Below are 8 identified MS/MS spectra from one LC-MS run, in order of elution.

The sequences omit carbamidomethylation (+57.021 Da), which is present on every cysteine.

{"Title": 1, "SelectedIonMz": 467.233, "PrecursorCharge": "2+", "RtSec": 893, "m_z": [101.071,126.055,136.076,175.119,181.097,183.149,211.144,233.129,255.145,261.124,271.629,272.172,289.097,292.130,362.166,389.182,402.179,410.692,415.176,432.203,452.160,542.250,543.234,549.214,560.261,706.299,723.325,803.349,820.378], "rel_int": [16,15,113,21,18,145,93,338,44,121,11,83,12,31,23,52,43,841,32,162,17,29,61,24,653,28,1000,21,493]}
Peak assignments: 175.119 is y1, 272.172 is y2, 432.203 is y3, 560.261 is y4, 723.325 is y5, 362.166 is y5²⁺, 820.378 is y6, 410.692 is y6²⁺, 211.144 is b2, 255.145 is y2-NH3, 415.176 is y3-NH3, 542.250 is y4-H2O, 543.234 is y4-NH3, 706.299 is y5-NH3, 803.349 is y6-NH3, 402.179 is y6-NH3²⁺, 183.149 is a2, 233.129 is internal PY-CO, 261.124 is internal PY, 289.097 is internal QC, 292.130 is internal YQ, 389.182 is internal PYQ, 452.160 is internal YQC, 549.214 is internal PYQC, 101.071 is immonium Q, 136.076 is immonium Y
Assignment: LPYQCPR
P(correct): 99%
Modified residues: only the fixed ones; Elemental formula: C41H64N12O11S; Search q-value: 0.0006; Protein: Complement factor I (Cfi, Q61129)

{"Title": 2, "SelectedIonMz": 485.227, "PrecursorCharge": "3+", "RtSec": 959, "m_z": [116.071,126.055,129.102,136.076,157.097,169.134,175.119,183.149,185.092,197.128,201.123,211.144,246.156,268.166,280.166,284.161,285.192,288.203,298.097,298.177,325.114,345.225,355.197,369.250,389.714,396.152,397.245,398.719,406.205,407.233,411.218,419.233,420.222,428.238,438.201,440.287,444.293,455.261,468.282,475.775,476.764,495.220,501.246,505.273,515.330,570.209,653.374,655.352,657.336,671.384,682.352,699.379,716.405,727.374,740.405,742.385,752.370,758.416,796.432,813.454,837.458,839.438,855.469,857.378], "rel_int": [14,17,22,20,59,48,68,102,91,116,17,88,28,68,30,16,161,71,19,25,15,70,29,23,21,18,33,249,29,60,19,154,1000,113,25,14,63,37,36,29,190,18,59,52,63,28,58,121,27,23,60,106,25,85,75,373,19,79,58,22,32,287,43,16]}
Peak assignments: 175.119 is y1, 501.246 is y3, 657.336 is y5, 298.097 is b2, 570.209 is b5, 136.076 is immonium Y
Assignment: CHSANLNGVYYR
P(correct): 90%
Modified residues: only the fixed ones; Elemental formula: C62H92N20O19S; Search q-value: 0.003; Protein: Fibrinogen-like protein 1 (Fgl1, Q71KU9)

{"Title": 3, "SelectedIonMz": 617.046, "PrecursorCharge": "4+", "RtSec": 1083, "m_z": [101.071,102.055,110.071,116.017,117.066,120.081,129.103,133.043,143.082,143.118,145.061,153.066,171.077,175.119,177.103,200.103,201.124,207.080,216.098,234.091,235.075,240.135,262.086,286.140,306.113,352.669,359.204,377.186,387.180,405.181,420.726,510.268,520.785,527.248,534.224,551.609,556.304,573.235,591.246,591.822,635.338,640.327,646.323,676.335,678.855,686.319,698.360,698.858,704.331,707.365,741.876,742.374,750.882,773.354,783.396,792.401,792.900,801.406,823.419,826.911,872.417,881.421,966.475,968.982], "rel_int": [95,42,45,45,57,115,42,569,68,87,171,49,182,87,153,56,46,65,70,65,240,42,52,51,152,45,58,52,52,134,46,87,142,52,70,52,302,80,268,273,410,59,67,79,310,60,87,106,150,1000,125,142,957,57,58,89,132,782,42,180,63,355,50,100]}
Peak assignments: 175.119 is y1, 359.204 is y3, 420.726 is y7²⁺, 520.785 is y9²⁺, 556.304 is y10²⁺, 591.822 is y11²⁺, 635.338 is y12²⁺, 678.855 is y13²⁺, 707.365 is y14²⁺, 750.882 is y15²⁺, 801.406 is y16²⁺, 881.421 is y17²⁺, 966.475 is y19²⁺, 235.075 is b2, 306.113 is b3, 405.181 is b4, 534.224 is b5, 591.246 is b6, 704.331 is b7, 823.419 is y7-NH3, 698.360 is y14-H2O²⁺, 698.858 is y14-NH3²⁺, 741.876 is y15-H2O²⁺, 742.374 is y15-NH3²⁺, 792.401 is y16-H2O²⁺, 792.900 is y16-NH3²⁺, 872.417 is y17-H2O²⁺, 171.077 is b2-CH4SO, 527.248 is b6-CH4SO, 573.235 is b6-H2O, 640.327 is b7-CH4SO, 686.319 is b7-H2O, 207.080 is a2, 377.186 is a4, 676.335 is a7, 117.066 is internal SG-CO, 143.082 is internal AA, 145.061 is internal SG, 201.124 is internal SL, 234.091 is internal CT-CO, 262.086 is internal CT, 286.140 is internal VEG, 102.055 is immonium E, 110.071 is immonium H, 133.043 is immonium C(cam)
Assignment: M[Oxidation]SAVEGICTSGSSAASLHTSRPSR
P(correct): 99%
Modified residues: oxidation on M1; Elemental formula: C97H165N33O38S2; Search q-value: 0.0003; Protein: Complement C5 (C5, P06684)

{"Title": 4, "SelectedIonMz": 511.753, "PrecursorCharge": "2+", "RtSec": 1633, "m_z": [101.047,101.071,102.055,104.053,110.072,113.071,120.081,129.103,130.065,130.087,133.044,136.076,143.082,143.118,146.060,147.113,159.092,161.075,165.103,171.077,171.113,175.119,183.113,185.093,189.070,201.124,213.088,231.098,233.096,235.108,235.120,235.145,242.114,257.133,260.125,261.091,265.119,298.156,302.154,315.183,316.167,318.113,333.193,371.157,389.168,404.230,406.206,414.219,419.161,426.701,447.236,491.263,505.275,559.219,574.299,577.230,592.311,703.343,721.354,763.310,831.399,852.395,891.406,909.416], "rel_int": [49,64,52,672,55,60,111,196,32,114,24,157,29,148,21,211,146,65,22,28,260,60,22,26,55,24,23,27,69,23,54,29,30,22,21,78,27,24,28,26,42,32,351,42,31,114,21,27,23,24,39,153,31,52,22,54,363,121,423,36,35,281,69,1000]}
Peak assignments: 147.113 is y1, 333.193 is y2, 404.230 is y3, 491.263 is y4, 592.311 is y5, 721.354 is y6, 852.395 is y7, 426.701 is y7²⁺, 909.416 is y8, 171.113 is b2, 302.154 is b3, 129.103 is y1-H2O, 130.087 is y1-NH3, 315.183 is y2-H2O, 316.167 is y2-NH3, 574.299 is y5-H2O, 703.343 is y6-H2O, 891.406 is y8-H2O, 143.118 is a2, 161.075 is internal GM-CO, 189.070 is internal GM, 213.088 is internal ET-H2O, 231.098 is internal ET, 233.096 is internal ME-CO, 242.114 is internal TSA-H2O, 260.125 is internal TSA, 261.091 is internal ME, 318.113 is internal GME, 389.168 is internal ETSA, 419.161 is internal GMET, 102.055 is immonium E, 104.053 is immonium M, 159.092 is immonium W
Assignment: LGMETSAWK
P(correct): 99%
Modified residues: none; Elemental formula: C45H71N11O14S; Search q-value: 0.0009

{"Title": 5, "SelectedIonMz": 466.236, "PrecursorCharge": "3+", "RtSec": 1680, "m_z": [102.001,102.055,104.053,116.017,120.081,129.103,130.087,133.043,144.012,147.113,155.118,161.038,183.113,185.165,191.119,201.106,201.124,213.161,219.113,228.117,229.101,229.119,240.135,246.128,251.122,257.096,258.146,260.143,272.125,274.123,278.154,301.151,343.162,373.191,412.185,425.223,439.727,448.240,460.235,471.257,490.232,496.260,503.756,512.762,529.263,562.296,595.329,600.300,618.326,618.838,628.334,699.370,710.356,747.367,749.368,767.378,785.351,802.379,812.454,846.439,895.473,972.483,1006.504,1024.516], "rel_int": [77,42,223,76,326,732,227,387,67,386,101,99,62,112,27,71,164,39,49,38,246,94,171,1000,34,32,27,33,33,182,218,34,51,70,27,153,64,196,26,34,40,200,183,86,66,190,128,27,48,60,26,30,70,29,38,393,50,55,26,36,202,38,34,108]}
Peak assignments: 147.113 is y1, 278.154 is y2, 425.223 is y3, 496.260 is y4, 595.329 is y5, 710.356 is y6, 767.378 is y7, 895.473 is y8, 448.240 is y8²⁺, 1024.516 is y9, 512.762 is y9²⁺, 562.296 is y10²⁺, 618.838 is y11²⁺, 274.123 is b2, 373.191 is b3, 802.379 is b7, 972.483 is b9, 129.103 is y1-H2O, 130.087 is y1-NH3, 260.143 is y2-H2O, 749.368 is y7-H2O, 439.727 is y8-NH3²⁺, 1006.504 is y9-H2O, 503.756 is y9-H2O²⁺, 785.351 is b7-NH3, 133.043 is a1, 246.128 is a2, 460.235 is precursor-H2O³⁺, 185.165 is internal LV-CO, 191.119 is internal AF-CO, 201.124 is internal VE-CO, 213.161 is internal LV, 219.113 is internal AF, 229.119 is internal VE, 240.135 is internal EK-H2O, 258.146 is internal EK, 272.125 is internal GDV, 301.151 is internal KGD, 343.162 is internal GDVA, 102.055 is immonium E, 104.053 is immonium M, 120.081 is immonium F
Assignment: CLVEKGDVAFMK
P(correct): 99%
Modified residues: only the fixed ones; Elemental formula: C61H101N15O18S2; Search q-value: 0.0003; Protein: Inhibitor of carbonic anhydrase (Inhca, Q9DBD0)

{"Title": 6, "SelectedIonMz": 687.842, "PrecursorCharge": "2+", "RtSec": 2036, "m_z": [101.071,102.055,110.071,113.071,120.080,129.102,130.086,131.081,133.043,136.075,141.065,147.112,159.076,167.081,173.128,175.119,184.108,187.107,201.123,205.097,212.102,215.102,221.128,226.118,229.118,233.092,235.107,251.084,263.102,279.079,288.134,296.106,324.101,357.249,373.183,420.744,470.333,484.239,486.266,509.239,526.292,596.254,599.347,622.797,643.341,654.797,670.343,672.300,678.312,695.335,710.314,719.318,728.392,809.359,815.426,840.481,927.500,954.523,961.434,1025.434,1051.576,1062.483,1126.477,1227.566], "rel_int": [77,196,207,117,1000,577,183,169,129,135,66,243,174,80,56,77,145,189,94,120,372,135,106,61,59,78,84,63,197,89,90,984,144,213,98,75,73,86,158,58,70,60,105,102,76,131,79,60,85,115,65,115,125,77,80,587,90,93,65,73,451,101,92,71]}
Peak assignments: 147.112 is y1, 357.249 is y3, 470.333 is y4, 840.481 is y8, 420.744 is y8²⁺, 954.523 is y9, 1051.576 is y10, 526.292 is y10²⁺, 324.101 is b2, 129.102 is y1-H2O, 130.086 is y1-NH3, 133.043 is a1, 296.106 is a2, 484.239 is internal PGSEL, 102.055 is immonium E, 136.075 is immonium Y
Assignment: CYPNPGSELPLK
P(correct): 99%
Modified residues: only the fixed ones; Elemental formula: C61H95N15O19S; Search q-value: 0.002; Protein: Insulin-like growth factor-binding protein 2 (Igfbp2, P47877)

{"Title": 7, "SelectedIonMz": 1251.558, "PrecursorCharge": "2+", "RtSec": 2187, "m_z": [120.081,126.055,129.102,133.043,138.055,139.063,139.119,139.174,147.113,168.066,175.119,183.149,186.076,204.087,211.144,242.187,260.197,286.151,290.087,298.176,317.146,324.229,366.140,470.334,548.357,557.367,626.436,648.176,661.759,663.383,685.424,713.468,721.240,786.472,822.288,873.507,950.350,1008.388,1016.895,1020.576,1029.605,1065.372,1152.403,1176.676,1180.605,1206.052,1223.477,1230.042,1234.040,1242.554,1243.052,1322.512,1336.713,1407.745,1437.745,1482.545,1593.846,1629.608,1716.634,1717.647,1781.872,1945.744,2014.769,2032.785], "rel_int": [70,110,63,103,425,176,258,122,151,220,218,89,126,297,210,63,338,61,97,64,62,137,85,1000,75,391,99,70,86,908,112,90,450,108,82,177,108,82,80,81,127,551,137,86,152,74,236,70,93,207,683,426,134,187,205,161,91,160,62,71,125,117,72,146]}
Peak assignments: 175.119 is y1, 626.436 is y5, 713.468 is y6, 1029.605 is y9, 1176.676 is y10, 1336.713 is y11, 1407.745 is y12, 1593.846 is y14, 648.176 is b5-H2O, 1242.554 is precursor-H2O²⁺, 1243.052 is precursor-NH3²⁺, 120.081 is immonium F, 133.043 is immonium C(cam)
Assignment: ECCDTQDSVACFSTQSPLLKR
P(correct): 90%
Modified residues: only the fixed ones; Elemental formula: C101H164N30O38S3; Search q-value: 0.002; Protein: Vitamin D-binding protein (Gc, P21614)

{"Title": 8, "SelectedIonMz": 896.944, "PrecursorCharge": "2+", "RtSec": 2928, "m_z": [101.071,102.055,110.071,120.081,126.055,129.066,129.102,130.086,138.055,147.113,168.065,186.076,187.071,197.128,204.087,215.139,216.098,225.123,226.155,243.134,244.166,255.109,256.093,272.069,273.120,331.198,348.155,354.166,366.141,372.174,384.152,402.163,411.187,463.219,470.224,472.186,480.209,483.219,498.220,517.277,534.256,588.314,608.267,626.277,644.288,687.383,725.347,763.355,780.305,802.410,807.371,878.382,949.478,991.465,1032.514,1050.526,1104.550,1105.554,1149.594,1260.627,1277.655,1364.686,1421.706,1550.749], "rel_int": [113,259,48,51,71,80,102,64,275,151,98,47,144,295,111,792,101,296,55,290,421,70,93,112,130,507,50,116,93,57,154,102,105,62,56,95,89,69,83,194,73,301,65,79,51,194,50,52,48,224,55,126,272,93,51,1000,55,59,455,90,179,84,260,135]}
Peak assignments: 147.113 is y1, 244.166 is y2, 331.198 is y3, 517.277 is y4, 588.314 is y5, 687.383 is y6, 802.410 is y7, 949.478 is y8, 1050.526 is y9, 1149.594 is y10, 1277.655 is y11, 1364.686 is y12, 1421.706 is y13, 1550.749 is y14, 243.134 is b2, 372.174 is b3, 644.288 is b6, 991.465 is b9, 129.102 is y1-H2O, 130.086 is y1-NH3, 226.155 is y2-H2O, 1032.514 is y9-H2O, 1260.627 is y11-NH3, 225.123 is b2-H2O, 354.166 is b3-H2O, 411.187 is b4-H2O, 498.220 is b5-H2O, 626.277 is b6-H2O, 725.347 is b7-H2O, 102.055 is a1, 215.139 is a2, 187.071 is internal EG, 216.098 is internal SQ, 255.109 is internal GSQ-H2O, 273.120 is internal GSQ, 402.163 is internal EGSQ, 463.219 is internal VTFD, 101.071 is immonium Q, 120.081 is immonium F
Assignment: EIEGSQVTFDVAWSPK
P(correct): 99%
Modified residues: none; Elemental formula: C81H121N19O27; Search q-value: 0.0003; Protein: Di-N-acetylchitobiase (Ctbs, Q8R242)

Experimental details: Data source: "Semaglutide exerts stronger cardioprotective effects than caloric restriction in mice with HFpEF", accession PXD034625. The material is from Mus musculus. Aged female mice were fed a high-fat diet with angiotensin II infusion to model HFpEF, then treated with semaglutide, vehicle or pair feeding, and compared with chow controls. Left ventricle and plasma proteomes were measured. Recorded for this sample: material: blood plasma. Peptides were produced with trypsin as the protease. Fragmentation type: HCD.